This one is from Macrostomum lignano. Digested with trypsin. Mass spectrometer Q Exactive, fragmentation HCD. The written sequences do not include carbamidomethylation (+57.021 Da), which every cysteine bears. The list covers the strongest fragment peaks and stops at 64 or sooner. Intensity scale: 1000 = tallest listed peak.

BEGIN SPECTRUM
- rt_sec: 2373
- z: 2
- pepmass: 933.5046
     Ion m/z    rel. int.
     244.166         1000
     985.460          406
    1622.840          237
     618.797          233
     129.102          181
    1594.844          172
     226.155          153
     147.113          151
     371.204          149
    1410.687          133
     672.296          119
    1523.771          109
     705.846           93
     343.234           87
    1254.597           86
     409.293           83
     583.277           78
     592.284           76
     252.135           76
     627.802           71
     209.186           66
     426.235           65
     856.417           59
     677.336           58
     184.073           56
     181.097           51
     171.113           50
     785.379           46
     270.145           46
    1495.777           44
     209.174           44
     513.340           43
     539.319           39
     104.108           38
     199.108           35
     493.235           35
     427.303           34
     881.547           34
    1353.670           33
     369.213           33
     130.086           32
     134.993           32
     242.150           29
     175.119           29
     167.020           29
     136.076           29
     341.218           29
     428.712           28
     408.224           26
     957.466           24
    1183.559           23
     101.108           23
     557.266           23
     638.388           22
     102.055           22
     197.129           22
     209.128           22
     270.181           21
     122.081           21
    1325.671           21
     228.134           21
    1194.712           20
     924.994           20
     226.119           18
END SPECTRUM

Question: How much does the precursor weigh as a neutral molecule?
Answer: M = (m/z − 1.00728) × 2 = 1864.995 Da.

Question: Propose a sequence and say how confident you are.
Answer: RVDGEDIAEPTAVGLVPK (0.99)

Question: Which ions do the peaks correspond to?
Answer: 101.108 imm. K | 102.055 imm. E | 129.102 y1-H2O | 130.086 y1-NH3 | 147.113 y1 | 171.113 internal AV | 181.097 internal PT-H2O | 197.129 internal VP | 199.108 internal PT | 226.155 y2-H2O | 228.134 internal AVG | 244.166 y2 | 252.135 internal PTA-H2O | 270.145 internal PTA | 270.181 internal VGL | 341.218 internal AVGL | 343.234 y3 | 369.213 internal PTAV | 371.204 b3 | 426.235 internal PTAVG | 493.235 b9^2 | 513.340 y5 | 539.319 internal PTAVGL | 557.266 b5 | 583.277 b11-H2O^2 | 592.284 b11^2 | 618.797 b12-H2O^2 | 627.802 b12^2 | 672.296 b6 | 677.336 b13^2 | 705.846 b14^2 | 785.379 b7 | 856.417 b8 | 881.547 y9 | 924.994 parent-NH3^2 | 957.466 a9 | 985.460 b9 | 1183.559 b11 | 1194.712 y12 | 1254.597 b12 | 1325.671 a13 | 1353.670 b13 | 1410.687 b14 | 1495.777 a15 | 1523.771 b15 | 1594.844 a16 | 1622.840 b16